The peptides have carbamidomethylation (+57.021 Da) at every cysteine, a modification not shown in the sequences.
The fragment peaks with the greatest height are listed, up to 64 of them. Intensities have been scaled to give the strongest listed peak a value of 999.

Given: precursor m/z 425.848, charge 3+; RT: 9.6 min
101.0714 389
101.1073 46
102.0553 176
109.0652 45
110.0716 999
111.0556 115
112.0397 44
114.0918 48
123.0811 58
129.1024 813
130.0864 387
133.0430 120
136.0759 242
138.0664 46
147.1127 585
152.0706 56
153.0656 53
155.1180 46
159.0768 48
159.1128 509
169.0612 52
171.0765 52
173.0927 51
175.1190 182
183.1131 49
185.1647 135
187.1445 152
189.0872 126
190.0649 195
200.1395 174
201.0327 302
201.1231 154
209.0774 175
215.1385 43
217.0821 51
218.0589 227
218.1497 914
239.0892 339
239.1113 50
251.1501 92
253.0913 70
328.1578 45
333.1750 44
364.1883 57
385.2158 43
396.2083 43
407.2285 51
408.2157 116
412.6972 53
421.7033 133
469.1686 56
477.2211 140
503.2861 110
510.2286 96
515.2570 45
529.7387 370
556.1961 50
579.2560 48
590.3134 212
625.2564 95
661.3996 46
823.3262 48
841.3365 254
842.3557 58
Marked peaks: 101.1073 [Imm-K] | 102.0553 [Imm-E] | 110.0716 [Imm-H] | 129.1024 [y1-H2O] | 130.0864 [y1-NH3] | 133.0430 [Imm-C(cam)] | 147.1127 [y1] | 189.0872 [internal SE-CO] | 190.0649 [a2] | 200.1395 [y2-H2O] | 201.1231 [y2-NH3] | 217.0821 [internal SE] | 218.0589 [b2] | 218.1497 [y2] | 253.0913 [internal DH] | 333.1750 [y3] | 364.1883 [y7++] | 412.6972 [y8-H2O++] | 421.7033 [y8++] | 469.1686 [internal SEDH] | 477.2211 [y9-H2O++] | 503.2861 [y5] | 529.7387 [y10++] | 590.3134 [y6]
Matches:
- GCSEDHSGLDAK | very strong, 99%
Monoisotopic mass: 1274.5197 Da
Share of listed intensity explained: 58%
Bond coverage: 8 of 11
Protein: Protein PRRC2B (PRRC2B, Q5JSZ5)
Location: 1183-1194
Measured neutral mass: 1274.522 Da
Order taken from the database: G1-C2, S3-E4, G8-L9

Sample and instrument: The sample was obtained from Homo sapiens. Experimental condition: tag: FLAG. The protein sample was treated with trypsin for digestion. Note that fragmentation was by HCD.